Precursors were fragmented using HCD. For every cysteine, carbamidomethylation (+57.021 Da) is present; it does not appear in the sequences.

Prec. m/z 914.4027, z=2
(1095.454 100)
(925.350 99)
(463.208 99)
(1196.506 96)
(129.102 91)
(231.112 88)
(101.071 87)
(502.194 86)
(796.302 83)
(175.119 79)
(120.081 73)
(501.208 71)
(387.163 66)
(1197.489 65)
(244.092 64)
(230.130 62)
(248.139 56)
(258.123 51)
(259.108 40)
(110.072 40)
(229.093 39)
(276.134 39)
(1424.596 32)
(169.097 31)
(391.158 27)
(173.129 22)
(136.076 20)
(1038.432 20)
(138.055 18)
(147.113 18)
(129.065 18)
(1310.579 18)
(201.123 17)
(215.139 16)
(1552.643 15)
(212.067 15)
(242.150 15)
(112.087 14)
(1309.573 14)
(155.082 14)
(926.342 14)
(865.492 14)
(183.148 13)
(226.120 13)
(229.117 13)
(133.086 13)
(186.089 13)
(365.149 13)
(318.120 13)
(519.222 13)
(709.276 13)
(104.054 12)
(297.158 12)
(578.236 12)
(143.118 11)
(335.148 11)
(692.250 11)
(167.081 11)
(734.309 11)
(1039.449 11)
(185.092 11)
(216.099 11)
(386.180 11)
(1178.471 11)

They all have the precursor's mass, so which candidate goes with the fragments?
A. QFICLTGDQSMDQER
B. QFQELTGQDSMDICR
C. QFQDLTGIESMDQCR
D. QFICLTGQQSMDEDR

Best fit: C
Totals of matched b and y ions: 3 for A, 5 for B, 14 for C and 3 for D.

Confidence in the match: 99%
Peaks accounted for:
ion	m/z
y(9)	1095.454
y(7)	925.350
y(3)	463.208
y(10)	1196.506
a(1)	101.071
b(4)-17	502.194
y(6)	796.302
y(1)	175.119
imm(F)	120.081
b(4)-18	501.208
b(3)-17	387.163
internal-QD	244.092
a(2)	248.139
b(2)-18	258.123
b(2)-17	259.108
b(2)	276.134
y(12)	1424.596
internal-FQD	391.158
y(8)	1038.432
y(11) isotope	1310.579
internal-DL-28	201.123
internal-LT	215.139
imm(R-17)	112.087
y(11)	1309.573
internal-DL	229.117
y(2)-17	318.120
b(4)	519.222
y(5)	709.276
imm(M)	104.054
y(4)	578.236
y(2)	335.148
y(5)-17	692.250
internal-QD-28	216.099
b(3)-18	386.180